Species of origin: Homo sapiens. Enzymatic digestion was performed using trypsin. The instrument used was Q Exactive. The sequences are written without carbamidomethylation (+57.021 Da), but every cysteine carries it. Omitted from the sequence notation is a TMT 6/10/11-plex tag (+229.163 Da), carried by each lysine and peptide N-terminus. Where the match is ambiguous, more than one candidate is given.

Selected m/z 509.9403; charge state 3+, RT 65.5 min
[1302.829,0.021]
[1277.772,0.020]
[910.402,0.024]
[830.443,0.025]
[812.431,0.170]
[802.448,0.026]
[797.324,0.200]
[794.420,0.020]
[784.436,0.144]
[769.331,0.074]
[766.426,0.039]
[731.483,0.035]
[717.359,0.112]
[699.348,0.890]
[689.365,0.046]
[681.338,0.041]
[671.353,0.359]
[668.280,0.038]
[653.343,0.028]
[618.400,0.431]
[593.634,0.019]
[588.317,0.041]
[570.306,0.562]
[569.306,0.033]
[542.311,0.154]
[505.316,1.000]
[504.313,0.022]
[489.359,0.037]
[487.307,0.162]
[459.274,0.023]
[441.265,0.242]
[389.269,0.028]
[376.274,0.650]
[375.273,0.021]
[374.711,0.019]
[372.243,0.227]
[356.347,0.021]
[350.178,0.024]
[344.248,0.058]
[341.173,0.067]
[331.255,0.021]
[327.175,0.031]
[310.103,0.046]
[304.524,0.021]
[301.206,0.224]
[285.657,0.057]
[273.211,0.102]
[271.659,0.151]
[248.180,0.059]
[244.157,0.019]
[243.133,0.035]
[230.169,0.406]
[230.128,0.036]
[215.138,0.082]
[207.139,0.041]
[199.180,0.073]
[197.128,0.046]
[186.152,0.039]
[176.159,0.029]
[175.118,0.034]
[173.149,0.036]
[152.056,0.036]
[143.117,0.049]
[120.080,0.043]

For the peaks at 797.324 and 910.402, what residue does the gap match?
The residue mass of leucine or isoleucine (L/I) is 113.084, which matches the gap of 113.078.

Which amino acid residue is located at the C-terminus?
K, lysine.

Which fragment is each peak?
215.138,int. EL-CO
230.169,tag ion
243.133,int. EL
244.157,y2-H2O++
273.211,a1+
301.206,b1+
344.248,a2+
372.243,b2+
376.274,y1+
441.265,b3-H3PO4+
487.307,y2-H2O+
505.316,y2+
570.306,b4-H3PO4+
618.400,y3+
668.280,b4+
699.348,b5-H3PO4+
731.483,y4+
769.331,a5+
797.324,b5+
812.431,b6-H3PO4+
910.402,b6+

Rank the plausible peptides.
1. AAS[Phospho]EELLEK | almost certain, 99%